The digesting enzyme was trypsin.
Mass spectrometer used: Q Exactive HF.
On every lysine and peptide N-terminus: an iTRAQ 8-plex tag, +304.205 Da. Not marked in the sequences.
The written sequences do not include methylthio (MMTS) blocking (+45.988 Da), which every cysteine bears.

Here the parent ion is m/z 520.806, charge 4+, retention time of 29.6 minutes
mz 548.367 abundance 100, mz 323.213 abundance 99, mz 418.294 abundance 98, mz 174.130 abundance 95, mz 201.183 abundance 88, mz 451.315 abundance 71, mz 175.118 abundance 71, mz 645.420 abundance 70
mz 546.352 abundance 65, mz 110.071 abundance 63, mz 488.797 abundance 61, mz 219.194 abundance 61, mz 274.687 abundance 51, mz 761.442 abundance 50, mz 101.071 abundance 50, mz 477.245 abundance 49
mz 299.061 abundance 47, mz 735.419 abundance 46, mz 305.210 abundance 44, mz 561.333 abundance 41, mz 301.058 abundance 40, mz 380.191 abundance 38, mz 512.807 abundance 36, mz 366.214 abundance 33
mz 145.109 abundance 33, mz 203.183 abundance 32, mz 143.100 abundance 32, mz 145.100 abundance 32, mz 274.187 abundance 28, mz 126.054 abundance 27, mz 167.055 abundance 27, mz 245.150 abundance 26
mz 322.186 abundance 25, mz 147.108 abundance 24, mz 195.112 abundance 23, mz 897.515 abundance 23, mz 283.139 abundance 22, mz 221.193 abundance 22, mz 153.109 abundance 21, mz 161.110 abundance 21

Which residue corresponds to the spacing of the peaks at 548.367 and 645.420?
The match is proline (P): gap 97.053, residue mass 97.053.

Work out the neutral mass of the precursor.
2079.195 Da, obtained as 4 × (m/z − 1.00728).

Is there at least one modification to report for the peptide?
Modifications to report: none.

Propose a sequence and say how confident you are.
1. LQSQPTPPPGQPPK (0.99)

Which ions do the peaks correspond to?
{"immonium Q": 101.071, "y2++": 274.687, "int. PGQ": 283.139, "whole tag": 305.210, "y3++": 323.213, "int. PPGQ": 380.191, "b1+": 418.294, "y1+": 451.315, "int. PPPGQ": 477.245, "y7++": 512.807, "b2+": 546.352, "y2+": 548.367, "y8++": 561.333, "y3+": 645.420, "b4+": 761.442}

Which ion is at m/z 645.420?
The ion y3+ accounts for m/z 645.420: the last 3 residues (PPK), charge 1+.

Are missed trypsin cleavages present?
No site was missed.

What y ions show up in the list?
y1, y2, y3, y7 and y8.